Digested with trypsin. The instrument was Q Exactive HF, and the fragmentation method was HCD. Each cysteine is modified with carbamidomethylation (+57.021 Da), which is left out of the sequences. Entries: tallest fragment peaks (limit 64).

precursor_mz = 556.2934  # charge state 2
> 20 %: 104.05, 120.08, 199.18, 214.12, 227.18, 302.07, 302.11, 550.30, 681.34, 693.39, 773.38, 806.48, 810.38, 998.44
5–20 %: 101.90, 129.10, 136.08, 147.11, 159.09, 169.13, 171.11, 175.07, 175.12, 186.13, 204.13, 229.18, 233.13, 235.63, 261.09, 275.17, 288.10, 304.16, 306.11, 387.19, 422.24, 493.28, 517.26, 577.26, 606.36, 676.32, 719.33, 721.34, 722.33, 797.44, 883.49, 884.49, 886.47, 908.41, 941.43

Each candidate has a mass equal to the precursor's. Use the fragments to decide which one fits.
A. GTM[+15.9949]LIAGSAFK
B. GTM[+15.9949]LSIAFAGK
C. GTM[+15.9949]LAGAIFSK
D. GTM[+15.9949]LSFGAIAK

Candidate B.

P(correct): 0.99
Assigned peaks: 693.39: y7, 120.08: imm F, 104.05: imm M, 806.48: y8, 129.10: y1-H2O, 147.11: y1, 493.28: y5, 606.36: y6, 204.13: y2, 288.10: b3-H2O, 275.17: y3, 422.24: y4, 306.11: b3, 186.13: y2-H2O